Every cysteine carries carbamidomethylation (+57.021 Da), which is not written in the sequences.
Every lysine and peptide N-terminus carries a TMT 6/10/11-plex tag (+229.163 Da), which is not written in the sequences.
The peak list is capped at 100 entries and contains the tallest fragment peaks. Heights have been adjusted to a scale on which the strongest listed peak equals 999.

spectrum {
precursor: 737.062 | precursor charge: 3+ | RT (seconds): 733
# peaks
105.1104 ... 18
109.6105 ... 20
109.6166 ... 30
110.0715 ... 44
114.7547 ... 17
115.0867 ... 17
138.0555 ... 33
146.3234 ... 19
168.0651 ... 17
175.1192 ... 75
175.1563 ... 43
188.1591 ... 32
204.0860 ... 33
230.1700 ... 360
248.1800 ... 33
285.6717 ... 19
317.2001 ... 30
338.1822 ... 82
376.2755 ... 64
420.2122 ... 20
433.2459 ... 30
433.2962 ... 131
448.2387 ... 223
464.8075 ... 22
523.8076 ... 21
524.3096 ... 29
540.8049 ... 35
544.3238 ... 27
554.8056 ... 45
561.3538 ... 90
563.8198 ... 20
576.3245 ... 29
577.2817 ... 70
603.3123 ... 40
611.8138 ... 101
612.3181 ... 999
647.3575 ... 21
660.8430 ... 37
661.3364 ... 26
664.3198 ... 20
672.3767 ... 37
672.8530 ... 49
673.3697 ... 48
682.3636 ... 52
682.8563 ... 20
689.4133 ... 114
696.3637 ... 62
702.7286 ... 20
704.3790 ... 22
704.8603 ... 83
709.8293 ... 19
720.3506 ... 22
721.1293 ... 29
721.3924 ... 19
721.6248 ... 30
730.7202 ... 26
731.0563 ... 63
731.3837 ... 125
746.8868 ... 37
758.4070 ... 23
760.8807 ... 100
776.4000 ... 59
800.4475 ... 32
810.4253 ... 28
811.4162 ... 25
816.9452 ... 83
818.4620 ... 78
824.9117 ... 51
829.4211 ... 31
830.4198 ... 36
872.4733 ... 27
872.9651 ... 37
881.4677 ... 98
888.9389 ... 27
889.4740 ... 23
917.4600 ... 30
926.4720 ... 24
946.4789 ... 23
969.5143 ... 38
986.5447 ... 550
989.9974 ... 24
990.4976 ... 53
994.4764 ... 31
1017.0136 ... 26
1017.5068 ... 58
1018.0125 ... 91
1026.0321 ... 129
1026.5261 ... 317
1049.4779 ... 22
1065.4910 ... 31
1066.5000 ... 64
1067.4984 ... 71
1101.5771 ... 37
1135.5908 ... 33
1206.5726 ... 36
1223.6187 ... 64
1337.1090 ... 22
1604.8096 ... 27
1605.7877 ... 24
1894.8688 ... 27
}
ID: W(diox)ESSKDPAEQQGK (prob. 90%)
Calculated monoisotopic mass: 2208.1631 Da
Bond coverage: 11 of 12
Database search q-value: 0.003
From protein: Eukaryotic translation initiation factor 4 gamma 1 (EIF4G1, A0A8V0Z8Y0)
Protein positions: 1611-1623
Taxon: Gallus gallus
Fragment assignments:
- tag ion, 230.1700
- y1+, 376.2755
- y2+, 433.2962
- b1+, 448.2387
- y3-NH3+, 544.3238
- b5++, 554.8056
- y3+, 561.3538
- b2+, 577.2817
- b6-H2O++, 603.3123
- b6++, 612.3181
- int SSKD, 647.3575
- b7++, 660.8430
- b3+, 664.3198
- y4+, 689.4133
- b8++, 696.3637
- precursor-H2O+++, 731.0563
- precursor-NH3+++, 731.3837
- b9++, 760.8807
- y5-H2O+, 800.4475
- y11++, 816.9452
- y5+, 818.4620
- b10++, 824.9117
- y6-NH3+, 872.4733
- y12-NH3++, 872.9651
- y12++, 881.4677
- b11++, 888.9389
- b12++, 917.4600
- y7-NH3+, 969.5143
- y7+, 986.5447
- y8+, 1101.5771
- b6+, 1223.6187

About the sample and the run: The sample comes from Gallus gallus. Sample conditions: strain: specific-pathogen-free chicken; material: bursa of Fabricius; fraction: 5. Digest: trypsin. The mass spectrometer used was Q Exactive Plus, with HCD as the fragmentation method.